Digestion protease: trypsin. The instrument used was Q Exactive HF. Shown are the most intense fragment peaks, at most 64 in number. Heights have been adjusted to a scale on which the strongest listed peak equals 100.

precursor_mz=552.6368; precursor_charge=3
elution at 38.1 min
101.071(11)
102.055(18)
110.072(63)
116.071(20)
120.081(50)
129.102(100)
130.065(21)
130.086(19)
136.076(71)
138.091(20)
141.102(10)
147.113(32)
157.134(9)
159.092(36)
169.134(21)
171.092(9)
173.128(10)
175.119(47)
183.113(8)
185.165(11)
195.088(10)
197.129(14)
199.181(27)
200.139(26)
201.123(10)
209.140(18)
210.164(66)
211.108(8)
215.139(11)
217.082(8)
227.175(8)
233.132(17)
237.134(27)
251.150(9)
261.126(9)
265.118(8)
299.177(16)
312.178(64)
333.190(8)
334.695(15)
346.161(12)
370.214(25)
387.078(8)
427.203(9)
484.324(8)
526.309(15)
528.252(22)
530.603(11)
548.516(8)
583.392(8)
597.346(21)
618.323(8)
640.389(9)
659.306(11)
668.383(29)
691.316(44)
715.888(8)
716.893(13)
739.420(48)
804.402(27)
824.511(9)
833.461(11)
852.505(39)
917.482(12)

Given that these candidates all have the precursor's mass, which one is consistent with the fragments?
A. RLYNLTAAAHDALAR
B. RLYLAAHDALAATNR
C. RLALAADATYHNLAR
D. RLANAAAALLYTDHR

Answer: D

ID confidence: almost certain
Fragment assignments:
* 110.072 = imm H
* 136.076 = imm Y
* 175.119 = y1
* 199.181 = internal-LL-CO
* 217.082 = internal-TD
* 227.175 = internal-LL
* 265.118 = internal-YT
* 299.177 = b6(2+)
* 312.178 = y2
* 334.695 = b7(2+)
* 346.161 = y5(2+)
* 370.214 = b8(2+)
* 427.203 = y3
* 526.309 = b5
* 528.252 = y4
* 597.346 = b6
* 640.389 = a7
* 668.383 = b7
* 691.316 = y5
* 739.420 = b8
* 804.402 = y6
* 824.511 = a9
* 852.505 = b9
* 917.482 = y7